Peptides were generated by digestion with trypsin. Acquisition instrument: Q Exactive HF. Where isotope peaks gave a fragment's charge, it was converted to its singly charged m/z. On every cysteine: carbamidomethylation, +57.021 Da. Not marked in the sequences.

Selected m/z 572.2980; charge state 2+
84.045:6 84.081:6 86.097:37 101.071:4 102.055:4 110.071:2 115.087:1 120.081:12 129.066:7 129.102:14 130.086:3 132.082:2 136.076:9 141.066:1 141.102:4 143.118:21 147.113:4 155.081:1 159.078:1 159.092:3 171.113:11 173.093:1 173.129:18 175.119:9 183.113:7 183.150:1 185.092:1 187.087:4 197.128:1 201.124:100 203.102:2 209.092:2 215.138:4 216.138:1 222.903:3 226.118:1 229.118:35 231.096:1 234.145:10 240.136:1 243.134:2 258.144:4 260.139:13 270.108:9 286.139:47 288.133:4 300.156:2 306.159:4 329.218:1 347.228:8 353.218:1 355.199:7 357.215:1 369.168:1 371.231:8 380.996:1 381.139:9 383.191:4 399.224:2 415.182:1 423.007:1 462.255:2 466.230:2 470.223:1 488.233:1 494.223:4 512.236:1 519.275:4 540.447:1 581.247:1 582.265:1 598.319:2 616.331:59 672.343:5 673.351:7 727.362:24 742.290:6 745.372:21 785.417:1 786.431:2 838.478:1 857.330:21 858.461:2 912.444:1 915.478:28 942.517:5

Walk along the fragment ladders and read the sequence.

Converting the precursor at m/z 572.2980 (2+) to neutral mass gives 1142.581 Da.

The y series goes from the C-terminus, and its starting value is water plus a proton (19.018):
y1 147.113: +128.095 = K
y2 234.145: +87.032 = S
y3 347.228: +113.083 = L/I
y4 462.255: +115.027 = D
y5 519.275: +57.020 = G
y6 616.331: +97.056 = P
y7 745.372: +129.041 = E
y8 858.461: +113.089 = L/I
y9 915.478: +57.017 = G
From the last y ion to the intact peptide (MH+): 228.11 = a gap consistent with D + L/I, or E + V, or M + P

Reading the b ions from the N-terminus, with a proton (1.007) as the start:
b2 229.118: +228.111 = a gap consistent with D + L/I, or E + V, or M + P
b3 286.139: +57.021 = G
b4 399.224: +113.085 = L/I

Sequence with mass gaps: [228.111 Da]GLEPGDLSK. L = Leu or Ile.

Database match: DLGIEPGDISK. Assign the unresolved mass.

Gap 228.111 -> DL (228.111)
The peptide's calculated mass is 1142.582 Da.

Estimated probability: 99%
Ion assignments: a(2) 201.124 | y(6) 616.331 | b(3) 286.139 | immonium L/I 86.097 | b(2) 229.118 | y(9) 915.478 | y(7)-H2O 727.362 | y(7) 745.372 | int. LG-CO 143.118 | y(1)-H2O 129.102 | y(5)++ 260.139 | int. LG 171.113 | y(2) 234.145 | int. PGD 270.108 | y(3) 347.228 | a(4) 371.231 | immonium K-NH3 84.081 | immonium E-H2O 84.045 | a(3) 258.144 | y(1) 147.113 | int. IE-CO 215.138 | int. PGDI 383.191 | immonium E 102.055 | y(5) 519.275 | y(1)-NH3 130.086 | y(6)-H2O 598.319 | b(4) 399.224 | y(8) 858.461 | int. IE 243.134 | y(4) 462.255 | y(6)-NH3++ 300.156 | int. PGDIS 470.223 | y(3)-H2O 329.218 | int. PG 155.081